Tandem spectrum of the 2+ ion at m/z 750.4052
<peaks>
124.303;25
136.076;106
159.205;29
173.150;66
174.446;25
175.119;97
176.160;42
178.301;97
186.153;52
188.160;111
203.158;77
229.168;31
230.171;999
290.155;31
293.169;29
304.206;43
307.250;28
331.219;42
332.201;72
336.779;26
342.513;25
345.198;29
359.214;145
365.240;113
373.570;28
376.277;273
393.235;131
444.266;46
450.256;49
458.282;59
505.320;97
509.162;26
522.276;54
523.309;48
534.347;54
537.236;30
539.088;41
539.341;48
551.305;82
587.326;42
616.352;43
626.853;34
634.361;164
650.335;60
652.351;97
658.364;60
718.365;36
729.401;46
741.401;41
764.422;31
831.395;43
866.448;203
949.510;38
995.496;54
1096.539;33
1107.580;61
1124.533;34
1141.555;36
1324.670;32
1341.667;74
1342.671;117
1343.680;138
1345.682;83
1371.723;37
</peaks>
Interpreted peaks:
230.171	cleaved tag
376.277	y1
866.448	b6
634.361	y3
393.235	b1
365.240	a1
136.076	Imm-Y
652.351	b4
505.320	y2
551.305	b3
1107.580	y8
995.496	b7
450.256	b2
523.309	a3
616.352	y3-H2O
741.401	prec-H2O++
949.510	y6
1124.533	b8
1096.539	a8
Hits:
#1 (tmt)-YGTTVDEEK(tmt), secure
Modified residues: a TMT 6/10/11-plex tag on the N-terminus and a TMT 6/10/11-plex tag on K9 | Monoisotopic mass: 1498.7921 Da | Error: +2.5 ppm | Explained intensity: 53% | Bonds covered: 7 of 8 | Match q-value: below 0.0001 | Protein match: Teneurin-4 (Tenm4, Q3UHK6) | Residues: 2681-2689 | Taxon: Mus musculus

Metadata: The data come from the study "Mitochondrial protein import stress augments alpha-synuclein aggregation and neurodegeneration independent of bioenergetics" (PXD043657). Derived from Mus musculus. Sample conditions: material: spinal cord, Triton X-100 insoluble fraction; extract: 0.5% Triton X-100 insoluble fraction. The proteins were cleaved with trypsin. Acquisition instrument: Orbitrap Fusion Lumos.